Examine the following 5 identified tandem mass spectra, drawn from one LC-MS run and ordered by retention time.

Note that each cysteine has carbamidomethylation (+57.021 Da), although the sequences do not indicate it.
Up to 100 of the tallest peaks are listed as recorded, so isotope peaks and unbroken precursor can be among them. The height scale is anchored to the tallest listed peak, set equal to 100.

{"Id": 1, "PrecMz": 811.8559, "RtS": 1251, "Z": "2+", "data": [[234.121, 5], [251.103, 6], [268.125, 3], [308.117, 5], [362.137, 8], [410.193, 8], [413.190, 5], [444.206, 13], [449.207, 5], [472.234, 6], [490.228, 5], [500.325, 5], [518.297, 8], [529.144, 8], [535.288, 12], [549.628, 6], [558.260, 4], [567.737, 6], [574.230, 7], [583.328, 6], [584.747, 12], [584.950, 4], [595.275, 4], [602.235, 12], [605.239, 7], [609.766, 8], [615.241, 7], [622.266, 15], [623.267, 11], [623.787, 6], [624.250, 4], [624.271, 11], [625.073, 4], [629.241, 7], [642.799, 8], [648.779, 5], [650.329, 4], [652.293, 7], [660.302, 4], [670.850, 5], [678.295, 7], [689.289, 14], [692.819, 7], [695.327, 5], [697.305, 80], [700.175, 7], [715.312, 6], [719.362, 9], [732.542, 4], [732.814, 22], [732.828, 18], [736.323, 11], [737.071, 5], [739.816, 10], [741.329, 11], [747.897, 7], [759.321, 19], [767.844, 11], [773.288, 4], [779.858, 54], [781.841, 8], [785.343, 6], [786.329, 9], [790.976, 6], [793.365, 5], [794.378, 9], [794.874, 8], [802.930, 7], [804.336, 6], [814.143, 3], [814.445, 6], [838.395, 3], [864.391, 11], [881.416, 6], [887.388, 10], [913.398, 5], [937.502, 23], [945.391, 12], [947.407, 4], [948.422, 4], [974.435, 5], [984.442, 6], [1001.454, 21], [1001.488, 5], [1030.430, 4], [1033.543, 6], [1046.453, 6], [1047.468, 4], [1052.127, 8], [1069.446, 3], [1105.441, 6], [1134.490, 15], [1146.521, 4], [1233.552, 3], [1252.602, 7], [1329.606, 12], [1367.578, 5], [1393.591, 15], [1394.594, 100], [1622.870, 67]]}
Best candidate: SAAPYSTWHNGM[+15.9949]ER, 0.99
Ions assigned:
449.207: PYST internal
490.228: b(5)
558.260: b(10)++
605.239: y(5)-NH3
622.266: y(5)
623.267: y(5) M+1
648.779: y(10)++
660.302: b(7)-H2O
695.327: y(6)-CH4SO
697.305: y(11)++
732.814: y(12)++
759.321: y(6)
779.858: precursor-CH4SO++
864.391: b(8)
945.391: y(7)
1001.454: b(9)
1046.453: y(8)
1329.606: y(11)-CH4SO
1393.591: y(11)

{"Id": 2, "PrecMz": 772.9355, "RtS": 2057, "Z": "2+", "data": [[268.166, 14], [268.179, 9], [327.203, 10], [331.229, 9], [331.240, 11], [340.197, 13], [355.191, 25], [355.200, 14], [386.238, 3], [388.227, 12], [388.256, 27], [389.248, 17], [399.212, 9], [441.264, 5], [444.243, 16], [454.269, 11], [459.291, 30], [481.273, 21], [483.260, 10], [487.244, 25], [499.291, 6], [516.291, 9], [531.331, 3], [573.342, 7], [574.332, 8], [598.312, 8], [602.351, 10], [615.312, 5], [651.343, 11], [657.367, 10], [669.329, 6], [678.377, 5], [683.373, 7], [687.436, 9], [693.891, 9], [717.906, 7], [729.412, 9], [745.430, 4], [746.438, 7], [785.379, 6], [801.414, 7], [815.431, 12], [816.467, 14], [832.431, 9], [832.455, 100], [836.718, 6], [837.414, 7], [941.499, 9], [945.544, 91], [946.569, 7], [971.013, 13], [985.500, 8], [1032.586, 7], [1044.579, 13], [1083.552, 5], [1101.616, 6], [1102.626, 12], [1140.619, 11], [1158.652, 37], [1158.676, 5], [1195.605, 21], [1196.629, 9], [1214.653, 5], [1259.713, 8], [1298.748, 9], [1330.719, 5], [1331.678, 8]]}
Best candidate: ITATGGVLSNTAAGLAK, 0.99
Ions assigned:
268.166: b(3)-H2O
327.203: GGVL internal
331.229: y(3)
388.256: y(4)
444.243: b(5)
459.291: y(5)
483.260: b(6)-H2O
657.367: y(15)-NH3++
745.430: y(8)
815.431: y(9)-NH3
832.455: y(9)
945.544: y(10)
1101.616: y(12)
1140.619: y(13)-H2O
1158.652: y(13)
1196.629: b(14)-H2O
1214.653: b(14)
1259.713: y(14)
1330.719: y(15)

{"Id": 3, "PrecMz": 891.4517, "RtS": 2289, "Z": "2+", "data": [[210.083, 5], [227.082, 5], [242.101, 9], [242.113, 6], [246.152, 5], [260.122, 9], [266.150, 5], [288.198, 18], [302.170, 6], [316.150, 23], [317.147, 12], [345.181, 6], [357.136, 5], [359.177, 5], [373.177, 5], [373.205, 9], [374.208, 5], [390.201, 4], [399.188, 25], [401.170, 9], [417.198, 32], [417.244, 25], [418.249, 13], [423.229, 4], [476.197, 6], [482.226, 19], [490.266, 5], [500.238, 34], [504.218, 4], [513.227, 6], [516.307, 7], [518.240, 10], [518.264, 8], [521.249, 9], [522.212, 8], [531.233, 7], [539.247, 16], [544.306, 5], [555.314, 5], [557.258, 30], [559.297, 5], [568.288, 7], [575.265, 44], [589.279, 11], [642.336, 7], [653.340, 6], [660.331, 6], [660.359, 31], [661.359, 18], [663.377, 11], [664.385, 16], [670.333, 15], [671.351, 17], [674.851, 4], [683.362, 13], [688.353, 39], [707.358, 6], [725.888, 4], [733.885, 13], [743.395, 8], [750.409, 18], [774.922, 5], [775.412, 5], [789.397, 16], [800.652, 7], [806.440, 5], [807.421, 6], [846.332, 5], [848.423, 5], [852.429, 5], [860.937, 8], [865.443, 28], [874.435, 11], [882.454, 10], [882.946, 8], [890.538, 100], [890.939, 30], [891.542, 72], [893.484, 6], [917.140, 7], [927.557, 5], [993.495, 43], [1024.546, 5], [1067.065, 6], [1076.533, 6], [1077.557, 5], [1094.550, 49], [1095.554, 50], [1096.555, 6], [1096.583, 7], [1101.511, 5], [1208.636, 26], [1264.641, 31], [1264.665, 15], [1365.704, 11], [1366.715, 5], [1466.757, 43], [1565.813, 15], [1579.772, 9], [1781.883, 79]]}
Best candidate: TDVTTGITQDSFVEIR, 0.99
Ions assigned:
242.113: TTG-H2O internal
260.122: TTG internal
288.198: y(2)
302.170: VTT internal
316.150: b(3)
373.205: TTGI internal
374.208: TTGI internal M+1
399.188: b(4)-H2O
417.198: b(4)
417.244: y(3)
418.249: y(3) M+1
500.238: b(5)-H2O
516.307: y(4)
518.240: b(5)
557.258: b(6)-H2O
575.265: b(6)
660.359: a(7)
661.359: a(7) M+1
663.377: y(5)
670.333: b(7)-H2O
674.851: y(12)-NH3++
683.362: y(12)++
688.353: b(7)
733.885: y(13)++
750.409: y(6)
789.397: b(8)
848.423: y(7)-NH3
865.443: y(7)
882.454: precursor-H2O++
993.495: y(8)
1076.533: y(9)-H2O
1094.550: y(9)
1095.554: y(9) M+1
1096.555: y(9) M+2
1101.511: b(11)-H2O
1264.665: y(11)
1365.704: y(12)
1366.715: y(12) M+1
1466.757: y(13)
1565.813: y(14)
1781.883: precursor

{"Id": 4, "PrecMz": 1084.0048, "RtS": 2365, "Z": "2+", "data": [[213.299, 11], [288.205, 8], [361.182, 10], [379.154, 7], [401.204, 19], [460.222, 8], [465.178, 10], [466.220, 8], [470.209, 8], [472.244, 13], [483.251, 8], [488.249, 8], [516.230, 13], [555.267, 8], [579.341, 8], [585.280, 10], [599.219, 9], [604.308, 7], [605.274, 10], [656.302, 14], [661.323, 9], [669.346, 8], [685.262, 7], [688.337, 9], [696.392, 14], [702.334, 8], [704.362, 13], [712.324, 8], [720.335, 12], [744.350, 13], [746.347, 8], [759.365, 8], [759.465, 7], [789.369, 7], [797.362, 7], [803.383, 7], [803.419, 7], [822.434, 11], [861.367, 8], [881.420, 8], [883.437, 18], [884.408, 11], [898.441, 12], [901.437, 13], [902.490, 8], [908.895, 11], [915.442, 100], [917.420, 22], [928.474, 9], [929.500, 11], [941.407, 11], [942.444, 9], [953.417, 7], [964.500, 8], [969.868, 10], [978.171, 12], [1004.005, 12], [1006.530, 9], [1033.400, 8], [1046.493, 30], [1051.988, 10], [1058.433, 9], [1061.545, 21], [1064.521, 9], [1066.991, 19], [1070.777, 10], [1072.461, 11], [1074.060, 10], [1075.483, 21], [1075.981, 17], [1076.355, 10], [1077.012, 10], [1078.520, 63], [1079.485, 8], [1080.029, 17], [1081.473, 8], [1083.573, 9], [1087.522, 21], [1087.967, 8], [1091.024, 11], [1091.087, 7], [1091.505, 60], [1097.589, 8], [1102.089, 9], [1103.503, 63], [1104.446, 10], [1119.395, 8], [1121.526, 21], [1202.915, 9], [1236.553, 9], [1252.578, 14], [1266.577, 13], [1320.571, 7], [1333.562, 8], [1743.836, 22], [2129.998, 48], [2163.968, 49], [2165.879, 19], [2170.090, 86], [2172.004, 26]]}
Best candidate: ATVEMAANLYGMPGPESCLR, 0.90
Ions assigned:
288.205: y(2)
401.204: b(4)
585.280: b(6)-H2O
656.302: b(7)-H2O
744.350: y(6)-NH3
883.437: b(9)-H2O
884.408: b(9)-NH3
901.437: b(9)
915.442: y(8)
1046.493: y(9)
1064.521: b(10)
1075.483: precursor-NH3++
1075.981: precursor-NH3++ M+1
1103.503: y(10)
1121.526: b(11)
1252.578: b(12)
1266.577: y(11)

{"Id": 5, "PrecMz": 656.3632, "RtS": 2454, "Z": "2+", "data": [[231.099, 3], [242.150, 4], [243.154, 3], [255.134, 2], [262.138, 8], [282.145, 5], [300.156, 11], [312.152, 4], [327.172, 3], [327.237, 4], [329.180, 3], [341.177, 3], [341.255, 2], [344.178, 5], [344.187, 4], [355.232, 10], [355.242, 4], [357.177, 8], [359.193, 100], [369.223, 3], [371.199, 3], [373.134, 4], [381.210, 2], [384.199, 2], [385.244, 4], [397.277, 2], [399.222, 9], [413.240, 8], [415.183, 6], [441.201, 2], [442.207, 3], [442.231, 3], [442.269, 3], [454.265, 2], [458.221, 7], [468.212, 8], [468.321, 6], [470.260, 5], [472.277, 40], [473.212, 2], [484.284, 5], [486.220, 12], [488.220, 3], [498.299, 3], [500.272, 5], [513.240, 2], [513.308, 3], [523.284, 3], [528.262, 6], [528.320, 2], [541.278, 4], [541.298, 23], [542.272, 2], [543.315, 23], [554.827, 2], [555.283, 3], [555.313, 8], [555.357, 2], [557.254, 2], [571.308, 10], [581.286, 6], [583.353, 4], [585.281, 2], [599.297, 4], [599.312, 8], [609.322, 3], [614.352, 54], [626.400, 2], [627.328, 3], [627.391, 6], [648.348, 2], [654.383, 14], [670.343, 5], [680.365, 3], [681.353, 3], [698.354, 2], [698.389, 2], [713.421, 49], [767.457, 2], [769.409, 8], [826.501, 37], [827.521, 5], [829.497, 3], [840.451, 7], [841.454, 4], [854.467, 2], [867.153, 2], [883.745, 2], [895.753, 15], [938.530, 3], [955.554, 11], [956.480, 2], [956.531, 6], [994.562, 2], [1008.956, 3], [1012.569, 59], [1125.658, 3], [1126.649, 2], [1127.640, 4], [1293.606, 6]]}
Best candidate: ADIGELVAALPDK, 0.99
Ions assigned:
242.150: VAA internal
262.138: y(2)
282.145: b(3)-H2O
300.156: b(3)
329.180: a(4)
355.232: LVAA internal
357.177: b(4)
359.193: y(3)
399.222: GELV internal
413.240: IGEL internal
415.183: DIGE internal
454.265: y(4)-H2O
468.212: b(5)-H2O
472.277: y(4)
486.220: b(5)
543.315: y(5)
614.352: y(6)
680.365: b(7)-H2O
713.421: y(7)
769.409: b(8)
826.501: y(8)
840.451: b(9)
841.454: b(9) M+1
955.554: y(9)
994.562: y(10)-H2O
1012.569: y(10)
1125.658: y(11)

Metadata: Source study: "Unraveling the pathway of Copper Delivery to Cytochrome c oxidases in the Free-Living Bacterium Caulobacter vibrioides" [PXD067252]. The analysed material came from Caulobacter vibrioides NA1000. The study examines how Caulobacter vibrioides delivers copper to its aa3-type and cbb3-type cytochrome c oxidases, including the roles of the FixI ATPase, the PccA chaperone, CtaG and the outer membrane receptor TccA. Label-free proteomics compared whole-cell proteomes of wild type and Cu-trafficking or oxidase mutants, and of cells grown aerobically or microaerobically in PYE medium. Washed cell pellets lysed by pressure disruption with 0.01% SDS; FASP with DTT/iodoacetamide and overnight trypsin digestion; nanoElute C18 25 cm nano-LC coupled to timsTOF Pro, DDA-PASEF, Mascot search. Recorded for this sample: strain: NA1000; material: whole cells. Digest: trypsin. MS instrument: timsTOF Pro.